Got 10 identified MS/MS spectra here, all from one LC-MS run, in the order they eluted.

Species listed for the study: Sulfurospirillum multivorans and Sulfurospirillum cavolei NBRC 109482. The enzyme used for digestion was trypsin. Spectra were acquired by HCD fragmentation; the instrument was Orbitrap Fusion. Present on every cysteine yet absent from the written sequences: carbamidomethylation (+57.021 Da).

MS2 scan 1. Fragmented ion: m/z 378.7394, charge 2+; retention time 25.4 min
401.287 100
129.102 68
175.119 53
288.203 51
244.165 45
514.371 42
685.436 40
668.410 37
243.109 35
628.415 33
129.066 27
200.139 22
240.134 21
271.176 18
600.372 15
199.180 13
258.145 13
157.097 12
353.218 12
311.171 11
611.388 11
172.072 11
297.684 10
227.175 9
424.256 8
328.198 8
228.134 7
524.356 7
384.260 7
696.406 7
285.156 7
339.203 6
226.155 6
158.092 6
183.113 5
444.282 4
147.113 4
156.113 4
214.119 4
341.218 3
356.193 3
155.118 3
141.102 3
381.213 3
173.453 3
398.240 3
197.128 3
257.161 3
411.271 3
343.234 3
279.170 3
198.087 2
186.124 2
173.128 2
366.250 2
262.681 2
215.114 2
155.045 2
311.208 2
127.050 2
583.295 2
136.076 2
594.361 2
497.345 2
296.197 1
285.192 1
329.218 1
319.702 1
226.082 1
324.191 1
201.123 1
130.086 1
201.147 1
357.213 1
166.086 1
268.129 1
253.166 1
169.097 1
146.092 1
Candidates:
- AGNIIIR (0.99)
Formula: C33H61N11O9
Matched intensity: 63%
Labelled peaks: y3 = 401.29, y1 = 175.12, y2 = 288.20, y4 = 514.37, y6 = 685.44, y6-NH3 = 668.41, b3 = 243.11, y5 = 628.42, b2 = 129.07, NI-CO internal = 200.14, y2-NH3 = 271.18, II-CO internal = 199.18, y5-NH3 = 611.39, GN internal = 172.07, II internal = 227.18, a4 = 328.20, NI internal = 228.13, y3-NH3 = 384.26, GNI internal = 285.16, y1-NH3 = 158.09, NII internal = 341.22, b4 = 356.19, GNII internal = 398.24, a3 = 215.11, y4-NH3 = 497.35, b3-NH3 = 226.08

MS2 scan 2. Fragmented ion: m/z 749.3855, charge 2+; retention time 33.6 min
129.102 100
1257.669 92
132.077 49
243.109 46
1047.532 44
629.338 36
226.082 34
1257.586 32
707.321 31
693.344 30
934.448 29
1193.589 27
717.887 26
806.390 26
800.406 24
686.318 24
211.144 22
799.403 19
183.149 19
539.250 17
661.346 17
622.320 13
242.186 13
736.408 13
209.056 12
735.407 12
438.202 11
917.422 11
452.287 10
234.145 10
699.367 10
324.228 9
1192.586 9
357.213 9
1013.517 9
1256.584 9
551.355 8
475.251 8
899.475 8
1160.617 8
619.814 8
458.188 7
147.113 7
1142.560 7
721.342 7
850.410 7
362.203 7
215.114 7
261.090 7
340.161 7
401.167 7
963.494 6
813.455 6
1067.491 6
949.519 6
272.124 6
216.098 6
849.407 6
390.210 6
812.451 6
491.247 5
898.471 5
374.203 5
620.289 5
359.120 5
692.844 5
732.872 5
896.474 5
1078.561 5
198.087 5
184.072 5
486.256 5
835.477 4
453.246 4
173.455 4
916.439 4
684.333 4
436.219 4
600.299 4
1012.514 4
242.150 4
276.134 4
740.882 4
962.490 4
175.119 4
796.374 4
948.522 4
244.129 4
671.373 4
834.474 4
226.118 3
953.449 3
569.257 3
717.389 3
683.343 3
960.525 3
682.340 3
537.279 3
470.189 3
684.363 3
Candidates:
- IKDENVIFTGM[Oxidation]SK (0.90)
Formula: C65H108N16O22S
Matched intensity: 27%
Labelled peaks: y1-H2O = 129.10, y6 = 686.32, y7 = 799.40, y5 = 539.25, y6-CH4SO = 622.32, b2 = 242.19, y7-CH4SO = 735.41, y4 = 438.20, y2 = 234.15, b6 = 699.37, y11-CH4SO = 1192.59, b3 = 357.21, y11 = 1256.58, y5-CH4SO = 475.25, y1 = 147.11, b7 = 812.45, y8 = 898.47, y4-CH4SO = 374.20, y12++ = 692.84, b4 = 486.26, y12-NH3++ = 684.33, b5 = 600.30, y9 = 1012.51, y9-CH4SO = 948.52, a6 = 671.37, y8-CH4SO = 834.47, p-CH4SO++ = 717.39, b6-NH3 = 682.34

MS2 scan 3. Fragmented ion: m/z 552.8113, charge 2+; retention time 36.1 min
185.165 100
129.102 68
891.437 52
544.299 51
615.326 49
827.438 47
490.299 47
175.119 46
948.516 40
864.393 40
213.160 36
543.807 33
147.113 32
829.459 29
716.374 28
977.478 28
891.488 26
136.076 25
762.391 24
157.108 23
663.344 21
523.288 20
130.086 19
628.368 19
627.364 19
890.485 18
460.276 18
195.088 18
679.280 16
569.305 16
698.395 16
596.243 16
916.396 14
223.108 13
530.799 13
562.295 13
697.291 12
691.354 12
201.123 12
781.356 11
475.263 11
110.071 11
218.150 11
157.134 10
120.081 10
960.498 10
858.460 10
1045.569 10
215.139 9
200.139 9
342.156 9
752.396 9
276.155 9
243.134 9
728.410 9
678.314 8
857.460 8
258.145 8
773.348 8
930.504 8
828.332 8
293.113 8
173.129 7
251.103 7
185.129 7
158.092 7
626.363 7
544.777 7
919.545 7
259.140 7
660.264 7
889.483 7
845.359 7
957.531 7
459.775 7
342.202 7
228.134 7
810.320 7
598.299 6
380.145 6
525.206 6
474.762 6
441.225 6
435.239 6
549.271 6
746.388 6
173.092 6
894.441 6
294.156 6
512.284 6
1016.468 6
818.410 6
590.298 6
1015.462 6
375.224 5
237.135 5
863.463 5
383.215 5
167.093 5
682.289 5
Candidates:
- RPVFDITTR (0.99)
Formula: C49H81N15O14
Matched intensity: 24%
Labelled peaks: p-NH3++ = 544.30, b5 = 615.33, y4 = 490.30, y1 = 175.12, y8 = 948.52, p-H2O++ = 543.81, b7 = 829.46, y1-H2O = 157.11, imm F = 120.08, y6 = 752.40, b6 = 728.41, b8 = 930.50, y1-NH3 = 158.09, y2-NH3 = 259.14, b5-NH3 = 598.30, y8++ = 474.76, b2-NH3 = 237.14
Likely co-fragmented peptide: KLWECIEK [z=2] - y1 = 147.11, y2 = 276.16, y4 = 549.27, y5 = 678.31, y6 = 864.39, y7 = 977.48

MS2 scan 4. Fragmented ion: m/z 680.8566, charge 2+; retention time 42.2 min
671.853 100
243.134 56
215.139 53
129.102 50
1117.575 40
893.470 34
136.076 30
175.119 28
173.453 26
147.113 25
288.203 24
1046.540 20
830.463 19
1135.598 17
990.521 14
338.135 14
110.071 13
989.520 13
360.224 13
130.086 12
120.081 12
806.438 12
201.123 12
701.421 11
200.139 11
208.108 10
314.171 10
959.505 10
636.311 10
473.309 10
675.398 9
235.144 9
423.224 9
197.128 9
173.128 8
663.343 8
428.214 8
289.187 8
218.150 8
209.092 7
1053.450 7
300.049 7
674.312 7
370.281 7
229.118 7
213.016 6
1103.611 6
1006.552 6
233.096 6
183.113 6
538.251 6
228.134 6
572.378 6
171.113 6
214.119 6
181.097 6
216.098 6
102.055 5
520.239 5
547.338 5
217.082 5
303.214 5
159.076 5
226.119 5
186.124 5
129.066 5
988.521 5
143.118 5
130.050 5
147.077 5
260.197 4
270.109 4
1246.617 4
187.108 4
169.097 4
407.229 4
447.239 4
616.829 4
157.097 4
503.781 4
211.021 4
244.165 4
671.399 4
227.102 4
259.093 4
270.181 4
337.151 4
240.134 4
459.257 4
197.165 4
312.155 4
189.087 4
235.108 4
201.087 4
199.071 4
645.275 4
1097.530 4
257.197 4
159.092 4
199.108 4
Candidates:
- QPEISMQMLKR (0.99)
Formula: C57H101N17O17S2
Matched intensity: 28%
Labelled peaks: p-H2O++ = 671.85, y7 = 893.47, y1 = 175.12, y9 = 1135.60, y8-NH3 13C = 990.52, b3-NH3 = 338.14, y8-NH3 = 989.52, y6 = 806.44, b2-H2O = 208.11, y5 = 675.40, b2-NH3 = 209.09, y8 = 1006.55, b5-NH3 = 538.25, imm E = 102.06, y4 = 547.34, y2 = 303.21, b2 = 226.12, y7++ = 447.24, y10++ = 616.83, y8++ = 503.78, b3-H2O = 337.15
Likely co-fragmented peptide: LEASEEEVIAAAK [z=2] - y1 = 147.11, y2 = 218.15, b2 = 243.13, y3 = 289.19, b3 = 314.17, y4 = 360.22, y5 = 473.31, y6 = 572.38, y7 = 701.42, y8 = 830.46, y9 = 959.51, y10 = 1046.54, y11 = 1117.58, y12 = 1246.62

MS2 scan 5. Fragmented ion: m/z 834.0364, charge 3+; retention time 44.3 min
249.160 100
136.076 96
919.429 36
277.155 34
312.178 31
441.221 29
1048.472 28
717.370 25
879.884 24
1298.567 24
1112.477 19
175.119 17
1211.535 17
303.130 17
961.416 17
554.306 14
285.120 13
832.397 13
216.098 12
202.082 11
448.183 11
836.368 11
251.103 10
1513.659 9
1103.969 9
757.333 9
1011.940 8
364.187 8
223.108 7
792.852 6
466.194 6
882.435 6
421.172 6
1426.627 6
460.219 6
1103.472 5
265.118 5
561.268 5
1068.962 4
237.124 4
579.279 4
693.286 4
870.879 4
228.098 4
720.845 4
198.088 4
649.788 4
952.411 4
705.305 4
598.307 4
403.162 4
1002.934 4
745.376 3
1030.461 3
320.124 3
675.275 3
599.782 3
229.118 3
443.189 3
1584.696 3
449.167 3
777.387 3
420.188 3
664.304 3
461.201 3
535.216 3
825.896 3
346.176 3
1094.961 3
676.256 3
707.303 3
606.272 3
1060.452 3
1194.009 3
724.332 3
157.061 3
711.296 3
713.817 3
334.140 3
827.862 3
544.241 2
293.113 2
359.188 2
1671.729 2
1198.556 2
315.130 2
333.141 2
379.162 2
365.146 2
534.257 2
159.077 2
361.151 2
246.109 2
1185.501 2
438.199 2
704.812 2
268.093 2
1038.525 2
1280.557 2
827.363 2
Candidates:
- LYSNTYSSASQSYESDYIEHR (0.99)
Formula: C108H154N28O41
Matched intensity: 88%
Labelled peaks: a2 = 249.16, imm Y = 136.08, y7 = 919.43, b2 = 277.16, y2 = 312.18, y3 = 441.22, y8 = 1048.47, y5 = 717.37, y15++ = 879.88, y10 = 1298.57, y19++ = 1112.48, y1 = 175.12, y9 = 1211.54, SNT internal = 303.13, y16++ = 961.42, y4 = 554.31, SNT-H2O internal = 285.12, y6 = 832.40, NT internal = 216.10, SN internal = 202.08, y14++ = 836.37, YS internal = 251.10, y12 = 1513.66, y19-NH3++ = 1103.97, y12++ = 757.33, y17++ = 1011.94, b3 = 364.19, YS-CO internal = 223.11, y13++ = 792.85, YSNT internal = 466.19, y11 = 1426.63, y7++ = 460.22, y19-H2O++ = 1103.47, TY internal = 265.12, b5-H2O = 561.27, y18++ = 1068.96, TY-CO internal = 237.12, b5 = 579.28, y15-H2O++ = 870.88, SSA-H2O internal = 228.10, NT-H2O internal = 198.09, y10++ = 649.79, y16-H2O++ = 952.41, y11-NH3++ = 705.31, y17-H2O++ = 1002.93, y8-H2O = 1030.46, y13 = 1584.70, b4-NH3 = 461.20, b3-H2O = 346.18, y9++ = 606.27, y18-NH3++ = 1060.45, y20++ = 1194.01, b6-H2O = 724.33, y11++ = 713.82, y14-NH3++ = 827.86, YE internal = 293.11, y5++ = 359.19, y14 = 1671.73, SSAS internal = 333.14, NTY internal = 379.16, YSN internal = 365.15, SA internal = 159.08, NTY-H2O internal = 361.15, SSA internal = 246.11, b11-NH3 = 1185.50, y11-H2O++ = 704.81, y10-H2O = 1280.56, y14-H2O++ = 827.36
Likely co-fragmented peptide: DLLECGVHFGHQTR [z=2] - b2 = 229.12, y5 = 598.31, y6 = 745.38, y7 = 882.44, y9 = 1038.53, y10 = 1198.56

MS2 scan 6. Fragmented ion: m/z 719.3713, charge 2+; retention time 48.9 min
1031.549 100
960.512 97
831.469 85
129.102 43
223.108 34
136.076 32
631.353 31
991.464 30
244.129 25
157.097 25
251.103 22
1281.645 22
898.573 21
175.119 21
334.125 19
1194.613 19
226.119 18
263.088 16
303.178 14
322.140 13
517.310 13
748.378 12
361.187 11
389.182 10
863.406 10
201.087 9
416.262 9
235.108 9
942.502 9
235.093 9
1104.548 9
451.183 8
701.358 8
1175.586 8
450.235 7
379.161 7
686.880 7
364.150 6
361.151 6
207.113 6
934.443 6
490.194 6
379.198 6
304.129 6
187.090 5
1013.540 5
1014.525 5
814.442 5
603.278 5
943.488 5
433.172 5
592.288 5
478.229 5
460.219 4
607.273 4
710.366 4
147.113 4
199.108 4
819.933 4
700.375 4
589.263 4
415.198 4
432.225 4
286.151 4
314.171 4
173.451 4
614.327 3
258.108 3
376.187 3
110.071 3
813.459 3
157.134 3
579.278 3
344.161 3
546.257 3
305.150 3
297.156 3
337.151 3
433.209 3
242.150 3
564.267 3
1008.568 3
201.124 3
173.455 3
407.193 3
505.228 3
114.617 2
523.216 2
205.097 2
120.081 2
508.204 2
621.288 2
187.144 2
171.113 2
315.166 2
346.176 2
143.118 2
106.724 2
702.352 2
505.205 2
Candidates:
- GVSYAELSNTLQR (0.99)
Formula: C61H100N18O22
Matched intensity: 73%
Labelled peaks: y9 = 1031.55, y8 = 960.51, y7 = 831.47, a2 = 129.10, SY-CO internal = 223.11, imm Y = 136.08, y5 = 631.35, b3 = 244.13, b2 = 157.10, SY internal = 251.10, y11 = 1281.65, y1 = 175.12, y10 = 1194.61, b3-H2O = 226.12, y2 = 303.18, SYA internal = 322.14, y4 = 517.31, b4-H2O = 389.18, AE internal = 201.09, y3 = 416.26, YA internal = 235.11, y8-H2O = 942.50, SYAE internal = 451.18, y6-NH3 = 701.36, a5 = 450.24, YAE internal = 364.15, YA-CO internal = 207.11, a4 = 379.20, SYA-H2O internal = 304.13, y9-H2O = 1013.54, y9-NH3 = 1014.53, y7-NH3 = 814.44, y8-NH3 = 943.49, b5 = 478.23, b5-H2O = 460.22, b6 = 607.27, p-H2O++ = 710.37, y6-H2O = 700.38, b6-H2O = 589.26, y2-NH3 = 286.15, AEL internal = 314.17, y5-NH3 = 614.33, y7-H2O = 813.46, a6 = 579.28, LSN-H2O internal = 297.16, LQ internal = 242.15, LS internal = 201.12, b4 = 407.19, LSN internal = 315.17, b7-H2O = 702.35
Likely co-fragmented peptide: MMALGADGVQMGTR [z=2] - b2 = 263.09, b3 = 334.13, y5 = 592.29, y7 = 748.38, y8 = 863.41, y9 = 934.44, y10 = 991.46, y11 = 1104.55, y12 = 1175.59

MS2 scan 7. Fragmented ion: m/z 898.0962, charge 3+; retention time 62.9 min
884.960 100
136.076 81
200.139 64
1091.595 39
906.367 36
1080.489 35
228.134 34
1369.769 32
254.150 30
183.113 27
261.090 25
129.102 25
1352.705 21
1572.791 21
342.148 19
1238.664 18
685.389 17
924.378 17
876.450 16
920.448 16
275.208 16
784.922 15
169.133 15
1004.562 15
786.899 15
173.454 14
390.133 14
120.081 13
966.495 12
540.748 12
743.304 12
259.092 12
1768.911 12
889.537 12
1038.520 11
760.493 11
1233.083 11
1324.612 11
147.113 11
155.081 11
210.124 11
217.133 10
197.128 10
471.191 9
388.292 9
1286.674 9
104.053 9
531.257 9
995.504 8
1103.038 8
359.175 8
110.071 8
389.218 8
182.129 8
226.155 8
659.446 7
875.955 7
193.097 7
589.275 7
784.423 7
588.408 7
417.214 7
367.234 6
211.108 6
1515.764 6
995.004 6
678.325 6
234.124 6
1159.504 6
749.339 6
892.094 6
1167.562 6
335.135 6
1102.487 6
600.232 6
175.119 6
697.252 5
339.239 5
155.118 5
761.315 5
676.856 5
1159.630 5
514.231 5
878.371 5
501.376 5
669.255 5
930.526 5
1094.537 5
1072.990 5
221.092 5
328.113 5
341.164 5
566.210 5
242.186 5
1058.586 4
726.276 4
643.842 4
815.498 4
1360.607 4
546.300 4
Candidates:
- QVMEESGYPVGYNFSDETASLLKK (0.99)
Formula: C119H182N28O41S
Matched intensity: 73%
Labelled peaks: y16++ = 884.96, imm Y = 136.08, a2 = 200.14, y10 = 1091.60, b8-H2O = 906.37, b2 = 228.13, PVG internal = 254.15, ME internal = 261.09, y1-H2O = 129.10, y12 = 1352.71, y14 = 1572.79, b3-NH3 = 342.15, y11 = 1238.66, b8 = 924.38, y16-NH3++ = 876.45, y2 = 275.21, PV-CO internal = 169.13, y9 = 1004.56, y14++ = 786.90, MEE internal = 390.13, imm F = 120.08, y17++ = 966.50, b7-H2O = 743.30, EE internal = 259.09, y16 = 1768.91, y8 = 889.54, y19++ = 1038.52, y7 = 760.49, y22++ = 1233.08, y1 = 147.11, b2-H2O = 210.12, PV internal = 197.13, b4-NH3 = 471.19, y3 = 388.29, imm M = 104.05, PVGYN internal = 531.26, y18++ 13C = 995.50, y20++ = 1103.04, b3 = 359.18, y6 = 659.45, y16-H2O++ = 875.96, GY-CO internal = 193.10, y5 = 588.41, GYPV internal = 417.21, b2-NH3 = 211.11, y13 = 1515.76, y18++ = 995.00, PVGYNF internal = 678.33, b11-H2O = 1159.50, p-H2O+++ = 892.09, y21++ = 1167.56, GYN internal = 335.14, b10-H2O = 1102.49, b5-NH3 = 600.23, b7 = 761.32, y12++ = 676.86, y4 = 501.38, y20-NH3++ = 1094.54, GY internal = 221.09, b3-H2O = 341.16, LK internal = 242.19, y10++ = 546.30

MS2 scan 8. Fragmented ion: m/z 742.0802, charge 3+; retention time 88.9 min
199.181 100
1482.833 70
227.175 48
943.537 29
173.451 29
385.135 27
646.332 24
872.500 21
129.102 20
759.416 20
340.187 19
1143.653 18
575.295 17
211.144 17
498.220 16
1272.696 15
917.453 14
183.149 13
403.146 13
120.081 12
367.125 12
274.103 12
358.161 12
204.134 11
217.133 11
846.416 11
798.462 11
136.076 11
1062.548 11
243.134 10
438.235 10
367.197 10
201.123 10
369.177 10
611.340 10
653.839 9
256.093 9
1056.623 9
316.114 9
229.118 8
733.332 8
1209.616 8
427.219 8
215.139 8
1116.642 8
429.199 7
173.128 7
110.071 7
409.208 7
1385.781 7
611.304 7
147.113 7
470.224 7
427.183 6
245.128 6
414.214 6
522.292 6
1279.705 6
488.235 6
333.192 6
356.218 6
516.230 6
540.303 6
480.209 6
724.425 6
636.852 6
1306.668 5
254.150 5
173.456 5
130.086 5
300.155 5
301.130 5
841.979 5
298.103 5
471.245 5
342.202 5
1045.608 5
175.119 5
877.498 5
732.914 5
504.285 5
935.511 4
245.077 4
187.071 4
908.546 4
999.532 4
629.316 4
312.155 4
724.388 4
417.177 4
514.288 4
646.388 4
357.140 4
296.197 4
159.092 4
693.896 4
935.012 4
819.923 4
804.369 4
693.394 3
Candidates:
- LLEDASIPLESLALLAHAYGK (0.99)
Formula: C102H166N24O31
Matched intensity: 67%
Labelled peaks: a2 = 199.18, y14 = 1482.83, b2 = 227.18, y9 = 943.54, y6 = 646.33, y8 = 872.50, y1-H2O = 129.10, y7 = 759.42, PLE internal = 340.19, y11 = 1143.65, y5 = 575.30, IP internal = 211.14, y12 = 1272.70, IP-CO internal = 183.15, EDAS internal = 403.15, DAS internal = 274.10, LED internal = 358.16, y2 = 204.13, y15++ = 798.46, imm Y = 136.08, LE internal = 243.13, y4 = 438.24, y3 = 367.20, SI internal = 201.12, PLESLA internal = 611.34, DAS-H2O internal = 256.09, y10 = 1056.62, EDA internal = 316.11, PLES internal = 427.22, LE-CO internal = 215.14, LEDA internal = 429.20, SI-CO internal = 173.13, imm H = 110.07, y13 = 1385.78, b6-H2O = 611.30, y1 = 147.11, b3 = 356.22, PLESL internal = 540.30, y12++ = 636.85, y1-NH3 = 130.09, y16++ = 841.98, EDA-H2O internal = 298.10, b4 = 471.25, y17++ = 877.50, y14-H2O++ = 732.91, y18++ 13C = 935.51, ED internal = 245.08, DA internal = 187.07, y19++ = 999.53, b6 = 629.32, b7-H2O = 724.39, y13++ 13C = 693.90, y18++ = 935.01, y13++ = 693.39
Likely co-fragmented peptide: YHIFGDLAPFGDTTLLEWK [z=3] - b2 = 301.13, y2 = 333.19, b3 = 414.21, b6 = 733.33, b7 = 846.42, b8 = 917.45, y9 = 1062.55, y10 = 1209.62, y11 = 1306.67

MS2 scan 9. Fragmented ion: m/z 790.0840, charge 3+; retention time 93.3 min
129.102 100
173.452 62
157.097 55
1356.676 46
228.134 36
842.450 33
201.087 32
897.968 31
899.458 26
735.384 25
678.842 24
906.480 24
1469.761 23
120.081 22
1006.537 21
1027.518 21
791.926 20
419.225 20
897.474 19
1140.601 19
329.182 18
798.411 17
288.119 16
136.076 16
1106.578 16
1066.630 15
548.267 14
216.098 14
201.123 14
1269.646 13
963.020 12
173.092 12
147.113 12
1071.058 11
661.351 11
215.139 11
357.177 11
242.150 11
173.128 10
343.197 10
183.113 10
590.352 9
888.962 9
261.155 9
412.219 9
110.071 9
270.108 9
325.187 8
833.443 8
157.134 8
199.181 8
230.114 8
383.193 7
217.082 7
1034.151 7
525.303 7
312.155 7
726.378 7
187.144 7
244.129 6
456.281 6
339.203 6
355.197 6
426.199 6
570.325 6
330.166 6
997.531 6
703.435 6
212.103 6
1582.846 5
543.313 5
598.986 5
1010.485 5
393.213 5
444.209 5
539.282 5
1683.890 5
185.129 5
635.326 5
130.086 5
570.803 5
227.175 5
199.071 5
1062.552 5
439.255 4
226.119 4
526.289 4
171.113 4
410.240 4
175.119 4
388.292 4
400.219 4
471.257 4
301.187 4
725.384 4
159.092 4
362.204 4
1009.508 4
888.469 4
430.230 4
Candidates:
- GVAESIQTLLSELQTHLEGTNK (0.99)
Formula: C101H170N28O37
Matched intensity: 77%
Labelled peaks: a2 = 129.10, b2 = 157.10, y12 = 1356.68, b3 = 228.13, y15++ = 842.45, AE internal = 201.09, y16-NH3++ = 897.97, y8 = 899.46, y13++ = 735.38, y12++ = 678.84, y16++ = 906.48, y18++ = 1006.54, y9 = 1027.52, y14++ = 791.93, y4 = 419.23, y16-H2O++ = 897.47, y10 = 1140.60, a4 = 329.18, y7 = 798.41, AES internal = 288.12, y20++ = 1106.58, y5 = 548.27, TN internal = 216.10, SI internal = 201.12, y11 = 1269.65, y17++ = 963.02, y3-NH3++ = 173.09, y1 = 147.11, y19++ = 1071.06, y6 = 661.35, TL internal = 215.14, b4 = 357.18, IQ internal = 242.15, SI-CO internal = 173.13, IQT internal = 343.20, SI-H2O internal = 183.11, y2 = 261.16, imm H = 110.07, AES-H2O internal = 270.11, IQT-H2O internal = 325.19, y15-H2O++ = 833.44, LL-CO internal = 199.18, QT internal = 230.11, ES internal = 217.08, ESI-H2O internal = 312.16, y13-H2O++ = 726.38, TL-CO internal = 187.14, y2-NH3 = 244.13, IQTL internal = 456.28, b5-H2O = 426.20, ESI internal = 330.17, y18-H2O++ = 997.53, QT-H2O internal = 212.10, y14 = 1582.85, y9-NH3 = 1010.49, b5 = 444.21, b6-H2O = 539.28, y15 = 1683.89, y11++ = 635.33, y1-NH3 = 130.09, y10++ = 570.80, LL internal = 227.18, ES-H2O internal = 199.07, y19-NH3++ = 1062.55, VA internal = 171.11, y3 = 362.20, y9-H2O = 1009.51, SIQT internal = 430.23

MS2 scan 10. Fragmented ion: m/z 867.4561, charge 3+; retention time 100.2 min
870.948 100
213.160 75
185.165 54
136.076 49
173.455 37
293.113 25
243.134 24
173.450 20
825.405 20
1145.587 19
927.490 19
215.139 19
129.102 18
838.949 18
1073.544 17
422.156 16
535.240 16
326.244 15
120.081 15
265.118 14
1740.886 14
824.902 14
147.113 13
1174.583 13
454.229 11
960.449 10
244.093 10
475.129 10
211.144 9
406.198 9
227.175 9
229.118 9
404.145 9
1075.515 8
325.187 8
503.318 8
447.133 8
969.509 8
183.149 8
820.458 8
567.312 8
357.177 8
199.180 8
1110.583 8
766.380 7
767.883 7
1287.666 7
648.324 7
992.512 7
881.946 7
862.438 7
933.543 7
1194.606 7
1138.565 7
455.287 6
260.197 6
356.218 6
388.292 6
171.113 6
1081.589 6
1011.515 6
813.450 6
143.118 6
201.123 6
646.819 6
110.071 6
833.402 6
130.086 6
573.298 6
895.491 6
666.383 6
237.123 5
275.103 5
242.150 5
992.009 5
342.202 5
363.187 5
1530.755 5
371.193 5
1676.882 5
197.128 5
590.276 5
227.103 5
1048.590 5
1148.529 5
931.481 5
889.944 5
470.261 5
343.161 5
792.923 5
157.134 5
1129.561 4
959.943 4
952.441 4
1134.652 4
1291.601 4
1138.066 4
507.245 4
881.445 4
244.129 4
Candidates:
- VLLEYEIPLNEIVM[Oxidation]DFYDKLK (0.99)
Formula: C122H190N24O36S
Matched intensity: 70%
Labelled peaks: y14++ = 870.95, b2 = 213.16, a2 = 185.17, imm Y = 136.08, EY internal = 293.11, LE internal = 243.13, y15++ = 927.49, LE-CO internal = 215.14, y1-H2O = 129.10, y14-CH4SO++ = 838.95, y17++ = 1073.54, EYE internal = 422.16, LEYE internal = 535.24, b3 = 326.24, imm F = 120.08, EY-CO internal = 265.12, y14 = 1740.89, y1 = 147.11, y9 = 1174.58, PLNE internal = 454.23, NE internal = 244.09, IP internal = 211.14, LEY internal = 406.20, LL internal = 227.18, EYE-H2O internal = 404.15, y8 = 1075.52, PLN internal = 325.19, y4 = 503.32, IP-CO internal = 183.15, PLNEI internal = 567.31, LNE internal = 357.18, LL-CO internal = 199.18, y9-CH4SO = 1110.58, y10 = 1287.67, y16++ 13C = 992.51, y14-NH3++ = 862.44, y19++ = 1194.61, y18++ 13C = 1138.57, b4 = 455.29, y2 = 260.20, LLE internal = 356.22, y3 = 388.29, y8-CH4SO = 1011.52, y6 = 813.45, y1-NH3 = 130.09, y15-CH4SO++ = 895.49, y5 = 666.38, EY-H2O internal = 275.10, y16++ = 992.01, EIV internal = 342.20, y12 = 1530.76, y14-CH4SO = 1676.88, LNEI internal = 470.26, y18-NH3++ = 1129.56, y18++ = 1138.07, DK internal = 244.13